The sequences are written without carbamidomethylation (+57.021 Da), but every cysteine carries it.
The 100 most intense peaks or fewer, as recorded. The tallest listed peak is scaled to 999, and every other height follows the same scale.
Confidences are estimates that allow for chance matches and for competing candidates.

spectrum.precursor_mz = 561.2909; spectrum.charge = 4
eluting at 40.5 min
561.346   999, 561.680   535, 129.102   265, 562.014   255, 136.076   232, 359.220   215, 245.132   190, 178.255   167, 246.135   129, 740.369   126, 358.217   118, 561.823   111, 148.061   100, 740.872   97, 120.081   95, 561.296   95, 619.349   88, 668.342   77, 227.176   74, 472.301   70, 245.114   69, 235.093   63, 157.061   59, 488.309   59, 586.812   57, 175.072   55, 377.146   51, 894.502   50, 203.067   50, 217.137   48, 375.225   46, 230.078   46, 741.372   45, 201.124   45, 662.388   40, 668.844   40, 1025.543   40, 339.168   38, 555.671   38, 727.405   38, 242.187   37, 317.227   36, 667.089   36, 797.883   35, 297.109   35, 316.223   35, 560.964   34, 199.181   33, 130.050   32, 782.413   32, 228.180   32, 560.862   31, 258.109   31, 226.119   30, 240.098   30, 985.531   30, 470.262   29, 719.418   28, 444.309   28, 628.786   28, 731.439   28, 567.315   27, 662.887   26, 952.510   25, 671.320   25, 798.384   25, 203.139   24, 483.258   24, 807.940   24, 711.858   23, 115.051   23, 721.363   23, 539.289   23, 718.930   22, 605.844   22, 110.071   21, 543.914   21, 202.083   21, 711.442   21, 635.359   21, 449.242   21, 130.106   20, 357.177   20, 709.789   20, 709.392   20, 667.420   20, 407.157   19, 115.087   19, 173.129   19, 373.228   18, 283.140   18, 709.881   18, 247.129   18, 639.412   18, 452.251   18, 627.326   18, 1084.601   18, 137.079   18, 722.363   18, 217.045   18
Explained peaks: y1 +E at 148.061 | y2 +V at 247.129 | y3 +K at 375.225 | y4 +I at 488.309 | y5 +M at 619.349 | y6 +Y at 782.413 | b2 +ND at 230.078 | b3 +F at 377.146 | y1-H2O at 130.050 | a2 at 202.083 | precursor^4 at 561.296 | Imm-F at 120.081 | Imm-Y at 136.076 | Imm-Y 13C at 137.079
Top hit: NDFVTLKKDVDNAYMIKVE
Posterior probability: 0.90
PTMs: none
Chemical formula: C100H160N24O32S
Bonds covered: 8 of 18
Organism: Homo sapiens
Precursor neutral mass: 2241.134 Da
Stretches of unproven order: N1-D2, V4-A13

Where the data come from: The sample derives from Homo sapiens. The sample: material: cell lysate affinity pull-down; extract: anti-HA pull-down. Proteolysis was carried out with Glu-C. Instrument: Orbitrap Fusion Lumos, HCD.